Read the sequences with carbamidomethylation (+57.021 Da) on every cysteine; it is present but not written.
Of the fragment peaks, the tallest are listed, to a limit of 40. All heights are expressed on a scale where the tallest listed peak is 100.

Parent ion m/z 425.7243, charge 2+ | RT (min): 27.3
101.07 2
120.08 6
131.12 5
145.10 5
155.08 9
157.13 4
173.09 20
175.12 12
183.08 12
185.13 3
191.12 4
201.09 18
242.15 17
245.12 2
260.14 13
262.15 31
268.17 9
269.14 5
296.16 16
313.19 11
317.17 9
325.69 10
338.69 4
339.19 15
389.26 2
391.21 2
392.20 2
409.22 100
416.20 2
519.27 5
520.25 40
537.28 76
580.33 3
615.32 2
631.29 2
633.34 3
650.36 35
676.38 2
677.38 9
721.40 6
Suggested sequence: EALQFSR
Confidence in the match: 99%
PTMs: none
Calculated monoisotopic mass: 849.4345 Da
Explained intensity: 87%
Neutral mass: 849.434 Da
Ion assignments: {"101.07": "Q immonium", "120.08": "F immonium", "157.13": "internal AL-CO", "173.09": "a2", "175.12": "y1", "183.08": "b2-H2O", "185.13": "internal AL", "201.09": "b2", "242.15": "internal LQ", "245.12": "y2-NH3", "260.14": "y4-H2O++", "262.15": "y2", "269.14": "y4++", "296.16": "b3-H2O", "313.19": "internal ALQ", "317.17": "y5-NH3++", "325.69": "y5++", "391.21": "y3-H2O", "392.20": "y3-NH3", "409.22": "y3", "519.27": "y4-H2O", "520.25": "y4-NH3", "537.28": "y4", "633.34": "y5-NH3", "650.36": "y5", "721.40": "y6"}

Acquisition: Recorded for this sample: run type: standard. The fragments were produced by HCD. Source: synthetic peptides.